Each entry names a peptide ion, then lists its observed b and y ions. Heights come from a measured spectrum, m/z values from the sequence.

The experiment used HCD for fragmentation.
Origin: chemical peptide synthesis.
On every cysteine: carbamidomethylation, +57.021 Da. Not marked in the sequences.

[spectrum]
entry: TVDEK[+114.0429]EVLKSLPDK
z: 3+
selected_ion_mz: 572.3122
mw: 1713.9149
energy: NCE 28
147.113 / 3 (y1)
201.123 / 15 (b2)
316.150 / 2 (b3)
359.193 / 9 (y3)
559.309 / 3 (y5)
635.872 / 7 (y10(2+))
687.404 / 2 (y6)
700.393 / 6 (y11(2+))
757.907 / 100 (y12(2+))
800.488 / 3 (y7)
807.441 / 5 (y13(2+))
899.556 / 2 (y8)
1028.599 / 2 (y9)
1156.621 / 3 (b9)

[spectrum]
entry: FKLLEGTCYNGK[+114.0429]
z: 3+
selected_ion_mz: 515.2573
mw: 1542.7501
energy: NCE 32
131.081 / 6 (y1(2+))
261.156 / 84 (y1)
276.171 / 39 (b2)
316.194 / 2 (b5(2+))
318.177 / 100 (y2)
378.161 / 4 (y5(2+))
389.255 / 27 (b3)
395.229 / 5 (b7(2+))
432.220 / 34 (y3)
502.339 / 20 (b4)
578.259 / 21 (y9(2+))
595.283 / 20 (y4)
631.381 / 16 (b5)
688.403 / 14 (b6)
755.314 / 11 (y5)
789.451 / 21 (b7)
856.362 / 7 (y6)
913.383 / 5 (y7)
949.481 / 20 (b8)
1112.544 / 4 (b9)

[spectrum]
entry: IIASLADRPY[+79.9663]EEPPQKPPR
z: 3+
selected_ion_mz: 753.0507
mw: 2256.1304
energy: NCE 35
175.119 / 15 (y1)
227.175 / 28 (b2)
298.213 / 6 (b3)
361.719 / 6 (y6(2+))
369.224 / 33 (y3)
410.245 / 20 (y7(2+))
497.319 / 5 (y4)
722.431 / 8 (y6)
787.380 / 44 (y12(2+))
819.484 / 49 (y7)
880.412 / 32 (y14(2+))
936.954 / 7 (y15(2+))
948.526 / 4 (y8)
980.470 / 31 (y16(2+))
1015.988 / 100 (y17(2+))
1072.530 / 24 (y18(2+))
1417.651 / 9 (y11)
1438.661 / 5 (b12)

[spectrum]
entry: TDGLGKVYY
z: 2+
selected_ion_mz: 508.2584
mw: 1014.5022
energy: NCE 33
182.081 / 73 (y1)
217.082 / 100 (b2)
274.103 / 83 (b3)
345.145 / 29 (y2)
371.710 / 2 (y6(2+))
387.187 / 7 (b4)
444.209 / 8 (b5)
572.304 / 21 (b6)
629.329 / 65 (y5)
671.372 / 33 (b7)
742.413 / 9 (y6)
799.435 / 40 (y7)
834.436 / 15 (b8)
914.462 / 12 (y8)

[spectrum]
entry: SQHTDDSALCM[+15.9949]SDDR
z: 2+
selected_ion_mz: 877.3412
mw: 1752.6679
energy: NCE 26
175.119 / 6 (y1)
290.146 / 19 (y2)
353.157 / 25 (b3)
454.204 / 12 (b4)
569.231 / 12 (b5)
639.240 / 6 (y5)
684.258 / 19 (b6)
769.796 / 100 (y13(2+))
799.271 / 19 (y6)
842.328 / 6 (b8)
912.355 / 12 (y7)
955.412 / 12 (b9)
1070.424 / 19 (y9)
1185.451 / 12 (y10)
1300.478 / 12 (y11)
1401.526 / 19 (y12)

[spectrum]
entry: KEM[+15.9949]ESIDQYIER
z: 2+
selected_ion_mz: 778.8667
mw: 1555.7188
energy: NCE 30
175.119 / 52 (y1)
258.145 / 18 (b2)
304.162 / 23 (y2)
405.180 / 12 (b3)
417.246 / 22 (y3)
489.216 / 4 (b8(2+))
534.223 / 12 (b4)
580.309 / 29 (y4)
621.255 / 8 (b5)
650.298 / 8 (y10(2+))
708.367 / 100 (y5)
714.819 / 6 (y11(2+))
734.339 / 11 (b6)
823.394 / 84 (y6)
849.366 / 29 (b7)
936.479 / 40 (y7)
977.424 / 7 (b8)
1023.511 / 77 (y8)
1140.488 / 6 (b9)
1152.553 / 52 (y9)
1253.572 / 2 (b10)
1299.589 / 24 (y10)
1382.614 / 4 (b11)
1428.631 / 17 (y11)

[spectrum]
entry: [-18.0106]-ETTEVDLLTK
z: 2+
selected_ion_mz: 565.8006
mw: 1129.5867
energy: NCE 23
147.113 / 16 (y1)
213.087 / 7 (b2)
248.160 / 29 (y2)
314.135 / 7 (b3)
361.245 / 15 (y3)
443.177 / 42 (b4)
459.761 / 22 (y8(2+))
474.329 / 13 (y4)
542.246 / 18 (b5)
589.356 / 100 (y5)
657.273 / 13 (b6)
688.424 / 75 (y6)
770.357 / 11 (b7)
817.467 / 21 (y7)
883.441 / 4 (b8)
918.514 / 3 (y8)
984.488 / 2 (b9)

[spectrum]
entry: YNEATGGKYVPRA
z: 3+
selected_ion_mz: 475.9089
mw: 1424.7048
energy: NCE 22
278.114 / 26 (b2)
303.174 / 1 (y5(2+))
343.209 / 17 (y3)
395.732 / 1 (y7(2+))
407.156 / 5 (b3)
424.243 / 9 (y8(2+))
442.277 / 4 (y4)
474.767 / 29 (y9(2+))
478.193 / 1 (b4)
510.285 / 33 (y10(2+))
574.807 / 100 (y11(2+))
605.341 / 7 (y5)
631.828 / 82 (y12(2+))

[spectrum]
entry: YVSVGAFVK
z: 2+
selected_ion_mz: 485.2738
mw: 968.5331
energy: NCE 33
147.113 / 6 (y1)
246.181 / 10 (y2)
263.139 / 19 (b2)
350.171 / 3 (b3)
393.250 / 10 (y3)
464.287 / 3 (y4)
521.308 / 24 (y5)
620.377 / 9 (y6)
707.409 / 100 (y7)
806.477 / 11 (y8)

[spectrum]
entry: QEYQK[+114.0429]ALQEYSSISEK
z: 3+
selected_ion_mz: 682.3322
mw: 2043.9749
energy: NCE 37
147.113 / 52 (y1)
258.108 / 40 (b2)
276.155 / 15 (y2)
363.187 / 100 (y3)
421.172 / 29 (b3)
476.271 / 26 (y4)
549.230 / 18 (b4)
563.304 / 37 (y5)
650.336 / 79 (y6)
813.399 / 53 (y7)
862.405 / 7 (b6)
942.441 / 48 (y8)
1070.500 / 19 (y9)